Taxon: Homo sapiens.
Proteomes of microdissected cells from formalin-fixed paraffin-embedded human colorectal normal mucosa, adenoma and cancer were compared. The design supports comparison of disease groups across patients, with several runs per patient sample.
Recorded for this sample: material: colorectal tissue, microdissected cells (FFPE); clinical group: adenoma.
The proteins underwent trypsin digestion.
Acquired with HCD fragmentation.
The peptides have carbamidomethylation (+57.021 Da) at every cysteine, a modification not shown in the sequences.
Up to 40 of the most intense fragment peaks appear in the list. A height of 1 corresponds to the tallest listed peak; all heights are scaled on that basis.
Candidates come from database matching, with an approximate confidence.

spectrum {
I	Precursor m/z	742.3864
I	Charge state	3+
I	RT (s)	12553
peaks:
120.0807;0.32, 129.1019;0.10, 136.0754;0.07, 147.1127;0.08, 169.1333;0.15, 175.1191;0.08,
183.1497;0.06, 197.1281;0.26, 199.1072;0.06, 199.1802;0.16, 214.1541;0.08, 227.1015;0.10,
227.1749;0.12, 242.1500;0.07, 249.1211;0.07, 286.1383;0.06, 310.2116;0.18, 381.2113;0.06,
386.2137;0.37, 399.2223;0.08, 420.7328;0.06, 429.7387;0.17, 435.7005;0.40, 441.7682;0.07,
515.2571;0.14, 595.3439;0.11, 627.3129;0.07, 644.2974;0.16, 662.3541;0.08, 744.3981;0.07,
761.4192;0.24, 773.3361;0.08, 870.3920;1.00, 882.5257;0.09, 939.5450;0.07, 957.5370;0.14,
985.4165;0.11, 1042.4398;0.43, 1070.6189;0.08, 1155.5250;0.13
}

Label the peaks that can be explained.
120.0807	immonium F
169.1333	VP-28 internal
175.1191	y1
197.1281	VP internal
199.1072	PE-28 internal
199.1802	LL-28 internal
214.1541	a2
227.1015	PE internal
227.1749	LL internal
242.1500	b2
286.1383	LGD internal
310.2116	PVL internal
386.2137	y4
399.2223	LLGD internal
435.7005	y8^2+
515.2571	y5
595.3439	PVLLGD internal
644.2974	y6
662.3541	b6
744.3981	b7-17
761.4192	b7
773.3361	y7
870.3920	y8
957.5370	b9
985.4165	y9
1042.4398	y10
1070.6189	b10
1155.5250	y11

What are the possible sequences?
#1 QLFSSVVPVLLGDPEEEPGGR [confident, 99%]

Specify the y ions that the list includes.
y1, y4, y5, y6, y7, y8, y9, y10 and y11.